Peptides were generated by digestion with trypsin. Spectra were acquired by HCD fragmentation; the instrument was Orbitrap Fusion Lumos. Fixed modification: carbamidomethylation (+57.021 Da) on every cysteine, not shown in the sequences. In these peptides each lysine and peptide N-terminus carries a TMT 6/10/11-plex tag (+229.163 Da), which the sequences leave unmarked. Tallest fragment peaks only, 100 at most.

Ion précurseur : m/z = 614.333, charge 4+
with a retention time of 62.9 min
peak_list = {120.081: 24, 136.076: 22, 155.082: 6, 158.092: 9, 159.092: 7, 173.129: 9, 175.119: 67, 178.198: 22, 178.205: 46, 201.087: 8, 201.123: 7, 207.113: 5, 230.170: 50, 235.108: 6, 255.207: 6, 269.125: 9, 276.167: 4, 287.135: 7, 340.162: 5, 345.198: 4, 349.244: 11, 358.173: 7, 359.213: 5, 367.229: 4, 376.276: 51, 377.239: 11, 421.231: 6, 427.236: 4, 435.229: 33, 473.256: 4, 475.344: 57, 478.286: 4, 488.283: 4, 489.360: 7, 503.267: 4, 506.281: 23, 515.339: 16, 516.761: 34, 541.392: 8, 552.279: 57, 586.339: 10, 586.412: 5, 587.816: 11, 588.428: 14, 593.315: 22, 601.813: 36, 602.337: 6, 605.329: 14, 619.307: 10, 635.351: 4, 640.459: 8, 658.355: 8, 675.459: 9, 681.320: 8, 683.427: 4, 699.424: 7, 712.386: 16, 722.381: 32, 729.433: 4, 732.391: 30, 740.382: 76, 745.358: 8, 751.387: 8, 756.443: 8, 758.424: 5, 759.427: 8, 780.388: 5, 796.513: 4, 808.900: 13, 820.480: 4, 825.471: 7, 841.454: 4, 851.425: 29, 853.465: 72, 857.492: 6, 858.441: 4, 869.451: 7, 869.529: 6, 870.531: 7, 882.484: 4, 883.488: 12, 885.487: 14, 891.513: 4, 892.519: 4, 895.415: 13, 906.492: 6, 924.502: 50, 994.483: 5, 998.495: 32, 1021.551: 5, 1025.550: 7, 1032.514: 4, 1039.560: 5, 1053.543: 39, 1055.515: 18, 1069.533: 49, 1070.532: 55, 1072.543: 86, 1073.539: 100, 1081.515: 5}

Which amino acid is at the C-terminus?
Lysine [K].

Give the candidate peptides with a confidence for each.
GCTALHYAVLADDYSIVK (near certain)

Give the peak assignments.
376.276: y1 +K, 475.344: y2 +V, 588.428: y3 +I, 675.459: y4 +S, 619.307: b4, 732.391: b5 +L, 869.451: b6 +H, 435.229: b6(2+), 1032.514: b7 +Y, 516.761: b7(2+), 552.279: b8(2+) +A, 601.813: b9(2+) +V, 658.355: b10(2+) +L, 751.387: b12(2+) +AD, 808.900: b13(2+) +D, 841.454: a6, 136.076: imm. Y, 230.170: tag ion
Probable co-eluting peptide: DASVVGFFR (2+, m/z 613.84): 175.119: y1, 503.267: b3, 602.337: b4, 758.424: b6, 882.484: y8